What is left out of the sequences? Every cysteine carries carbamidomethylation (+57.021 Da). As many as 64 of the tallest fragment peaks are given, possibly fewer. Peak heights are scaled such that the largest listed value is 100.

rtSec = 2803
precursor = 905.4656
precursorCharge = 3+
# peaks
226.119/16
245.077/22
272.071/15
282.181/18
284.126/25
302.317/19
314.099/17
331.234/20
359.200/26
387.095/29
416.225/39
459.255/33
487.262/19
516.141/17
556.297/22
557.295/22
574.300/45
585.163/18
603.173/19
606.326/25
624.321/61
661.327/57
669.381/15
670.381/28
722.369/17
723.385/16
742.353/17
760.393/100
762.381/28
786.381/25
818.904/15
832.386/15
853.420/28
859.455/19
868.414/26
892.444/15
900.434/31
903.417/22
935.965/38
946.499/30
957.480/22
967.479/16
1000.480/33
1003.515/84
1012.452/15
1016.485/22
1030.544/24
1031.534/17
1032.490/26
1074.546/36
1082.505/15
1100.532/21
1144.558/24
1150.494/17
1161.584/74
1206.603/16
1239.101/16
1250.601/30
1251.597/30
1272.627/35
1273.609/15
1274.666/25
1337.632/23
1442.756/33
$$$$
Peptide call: SGITMNDLALQQPALSAGSVVSSAGPSR
Assignment confidence: near certain, 99%
Modified residues: none; Error: +1.6 ppm; Bonds covered: 16 of 27; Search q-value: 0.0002; Order not fixed by the main ion series: S1-L8, L10-Q11, P13-A14, P26-R28
Peaks accounted for: int. AGP at 226.119, int. PAL at 282.181, y3 at 359.200, y4 at 416.225, y5 at 487.262, y6 at 574.300, y7 at 661.327, y8 at 760.393, b8 at 832.386, y9 at 859.455, b9 at 903.417, y10 at 946.499, y11 at 1003.515, y12 at 1074.546, b11 at 1144.558, y13 at 1161.584, b12 at 1272.627, y14 at 1274.666, y16 at 1442.756

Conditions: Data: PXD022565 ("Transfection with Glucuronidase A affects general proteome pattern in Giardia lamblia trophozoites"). Biological source: Giardia duodenalis assemblage B. Sample details: strain: WBC6; material: trophozoites; genotype: wild type (untransfected); medium: modified TYI-S-33. Protease used: trypsin. MS2 spectra: HCD, acquired on Q Exactive HF.